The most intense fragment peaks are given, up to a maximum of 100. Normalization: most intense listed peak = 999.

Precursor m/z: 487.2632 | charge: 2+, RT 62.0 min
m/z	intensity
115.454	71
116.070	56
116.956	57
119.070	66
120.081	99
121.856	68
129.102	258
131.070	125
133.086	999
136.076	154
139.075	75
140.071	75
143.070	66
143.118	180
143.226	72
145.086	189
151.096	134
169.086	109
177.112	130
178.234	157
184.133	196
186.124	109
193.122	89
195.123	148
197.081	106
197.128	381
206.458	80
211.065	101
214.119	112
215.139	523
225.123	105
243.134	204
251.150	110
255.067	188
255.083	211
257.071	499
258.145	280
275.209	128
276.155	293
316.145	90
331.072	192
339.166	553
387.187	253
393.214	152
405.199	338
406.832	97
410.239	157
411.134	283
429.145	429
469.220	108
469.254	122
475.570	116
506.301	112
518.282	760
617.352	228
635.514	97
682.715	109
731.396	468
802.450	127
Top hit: ELNVLEEK [0.99]
PTMs: none; Elemental formula: C42H72N10O16; Mass error: -1.0 ppm; Explained intensity: 36%; Bonds covered: 5 of 7; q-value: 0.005; Observed mass: 972.512 Da; Residues the ladder does not order: E1-L2, E7-K8
Explained peaks:
129.102,y1-H2O
215.139,a2
225.123,b2-H2O
243.134,b2
258.145,y2-H2O
276.155,y2
339.166,b3-H2O
387.187,y3-H2O
405.199,y3
518.282,y4
617.352,y5
731.396,y6

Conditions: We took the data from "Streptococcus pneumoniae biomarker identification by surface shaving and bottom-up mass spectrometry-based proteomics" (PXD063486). The material is from Streptococcus pneumoniae. Sample conditions: strain: CCUG 17113; material: intact cells (surface-shaved peptides); medium: Columbia agar with 5% horse blood; time: 18 h (stationary phase); extract: trypsin surface shaving; method: Orbitrap Fusion Lumos, DDA. Protein digestion was performed with trypsin.